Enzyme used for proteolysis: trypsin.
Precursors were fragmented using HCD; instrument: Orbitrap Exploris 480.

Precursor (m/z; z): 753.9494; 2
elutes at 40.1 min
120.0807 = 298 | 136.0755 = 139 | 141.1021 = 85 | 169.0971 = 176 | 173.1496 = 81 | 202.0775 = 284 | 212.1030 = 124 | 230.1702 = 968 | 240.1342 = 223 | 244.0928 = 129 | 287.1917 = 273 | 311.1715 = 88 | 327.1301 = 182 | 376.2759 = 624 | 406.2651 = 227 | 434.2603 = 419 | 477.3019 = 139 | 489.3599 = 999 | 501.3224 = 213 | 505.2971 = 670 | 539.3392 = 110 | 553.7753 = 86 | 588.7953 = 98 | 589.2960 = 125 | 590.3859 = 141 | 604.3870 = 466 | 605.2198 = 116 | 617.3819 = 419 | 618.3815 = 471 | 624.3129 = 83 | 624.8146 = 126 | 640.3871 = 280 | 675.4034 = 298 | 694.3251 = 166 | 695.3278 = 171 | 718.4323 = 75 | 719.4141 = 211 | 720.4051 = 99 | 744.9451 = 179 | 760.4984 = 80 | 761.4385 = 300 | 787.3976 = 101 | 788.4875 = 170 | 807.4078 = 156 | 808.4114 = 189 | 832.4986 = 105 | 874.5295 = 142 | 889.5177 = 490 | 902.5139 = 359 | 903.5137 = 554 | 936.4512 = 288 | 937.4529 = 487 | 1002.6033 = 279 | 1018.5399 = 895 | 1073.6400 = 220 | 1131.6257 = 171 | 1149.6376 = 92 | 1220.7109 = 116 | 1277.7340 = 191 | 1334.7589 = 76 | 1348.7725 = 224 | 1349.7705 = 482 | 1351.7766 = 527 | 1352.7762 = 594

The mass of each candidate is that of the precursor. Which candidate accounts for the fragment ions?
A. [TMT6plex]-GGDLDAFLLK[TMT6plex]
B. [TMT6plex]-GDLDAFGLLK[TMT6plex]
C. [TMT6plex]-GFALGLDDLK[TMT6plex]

C, namely [TMT6plex]-GFALGLDDLK[TMT6plex]. b and y ions matched to peaks: 6 for A, 6 for B and 18 for C.

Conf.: very high, 99%
Fragment annotation:
376.2759  y1
489.3599  y2
604.3870  y3
719.4141  y4
832.4986  y5
889.5177  y6
1002.6033  y7
1073.6400  y8
1220.7109  y9
287.1917  b1
434.2603  b2
505.2971  b3
618.3815  b4
675.4034  b5
788.4875  b6
903.5137  b7
1018.5399  b8
1131.6257  b9
406.2651  a2
477.3019  a3
590.3859  a4
744.9451  p-18^2
120.0807  imm. F
230.1702  whole tag